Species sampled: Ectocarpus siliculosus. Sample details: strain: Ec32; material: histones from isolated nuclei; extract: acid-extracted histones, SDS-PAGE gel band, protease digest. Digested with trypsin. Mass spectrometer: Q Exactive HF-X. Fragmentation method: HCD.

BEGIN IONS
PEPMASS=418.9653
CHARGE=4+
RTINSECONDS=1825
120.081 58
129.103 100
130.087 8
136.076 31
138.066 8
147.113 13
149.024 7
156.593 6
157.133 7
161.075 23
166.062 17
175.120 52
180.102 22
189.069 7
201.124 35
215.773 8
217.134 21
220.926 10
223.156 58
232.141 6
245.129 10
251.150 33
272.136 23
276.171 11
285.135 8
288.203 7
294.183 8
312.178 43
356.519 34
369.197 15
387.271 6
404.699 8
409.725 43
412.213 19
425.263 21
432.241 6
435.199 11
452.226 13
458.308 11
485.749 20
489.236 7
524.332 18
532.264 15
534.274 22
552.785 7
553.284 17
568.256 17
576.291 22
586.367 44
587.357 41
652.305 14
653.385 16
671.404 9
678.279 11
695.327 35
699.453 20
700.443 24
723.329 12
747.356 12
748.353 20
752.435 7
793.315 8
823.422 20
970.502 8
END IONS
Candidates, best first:
1) RDYQDDKVDIIHR, almost certain
Modified residues: none
Calculated mass: 1671.8329 Da
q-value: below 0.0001
From protein: Eukaryotic translation initiation factor 4C (EIF1, D7FLZ6)
Location: 82-94
Assigned peaks:
175.120,y1
312.178,y2
156.593,y2 2+
425.263,y3
752.435,y6
294.183,y7 3+
272.136,b2
435.199,b3
678.279,b5
793.315,b6
568.256,b9 2+
136.076,immonium Y
Further peaks fit a co-eluting peptide: GMPFKYYHGR, 3+, precursor 419.21. Ions: b2 189.069, y2 232.141, y3 369.197, y4 532.264, y5 695.327, y6 823.422